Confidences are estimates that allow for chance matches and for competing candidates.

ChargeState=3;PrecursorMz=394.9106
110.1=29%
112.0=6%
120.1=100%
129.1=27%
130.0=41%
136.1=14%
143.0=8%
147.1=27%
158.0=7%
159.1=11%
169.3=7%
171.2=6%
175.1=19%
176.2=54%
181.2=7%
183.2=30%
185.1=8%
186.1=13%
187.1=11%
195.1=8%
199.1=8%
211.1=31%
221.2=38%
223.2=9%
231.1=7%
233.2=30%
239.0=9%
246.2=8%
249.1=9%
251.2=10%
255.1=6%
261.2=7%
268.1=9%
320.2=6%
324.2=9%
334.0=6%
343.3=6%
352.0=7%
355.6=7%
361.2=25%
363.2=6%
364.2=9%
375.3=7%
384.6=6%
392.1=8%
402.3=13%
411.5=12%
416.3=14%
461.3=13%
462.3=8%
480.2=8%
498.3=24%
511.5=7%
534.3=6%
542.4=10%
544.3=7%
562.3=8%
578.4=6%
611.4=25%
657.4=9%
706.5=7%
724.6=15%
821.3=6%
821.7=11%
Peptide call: IFTPLLHTLK (firm, 99%)
Elemental formula: C58H95N13O13
Share of listed intensity explained: 37%
Bond coverage: 7 of 9
Protein: Glucose-6-phosphate 1-dehydrogenase (AB1Y20_011678, A0AB34IJT8)
Position in protein: 514-523
Measured neutral mass: 1181.710 Da
Explained peaks:
mz,ion
147.1,y1+
361.2,y3+
181.2,y3++
498.3,y4+
611.4,y5+
724.6,y6+
821.7,y7+
411.5,y7++
261.2,b2+
129.1,y1-H2O+
706.5,y6-H2O+
233.2,a2+
110.1,imm H
120.1,imm F

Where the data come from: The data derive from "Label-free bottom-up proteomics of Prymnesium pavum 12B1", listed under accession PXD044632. The sample originates from Prymnesium parvum. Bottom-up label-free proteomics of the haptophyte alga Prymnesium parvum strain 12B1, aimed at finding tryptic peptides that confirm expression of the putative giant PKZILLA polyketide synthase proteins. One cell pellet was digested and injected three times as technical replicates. Sample conditions: strain: 12B1; material: lyophilized cell pellet; extract: tryptic peptides (urea/SDS lysate). Digestion was done with trypsin. Peptides were fragmented with HCD and the spectra were recorded on Orbitrap Fusion. Fragments were measured at unit resolution, so match them within 0.5 m/z.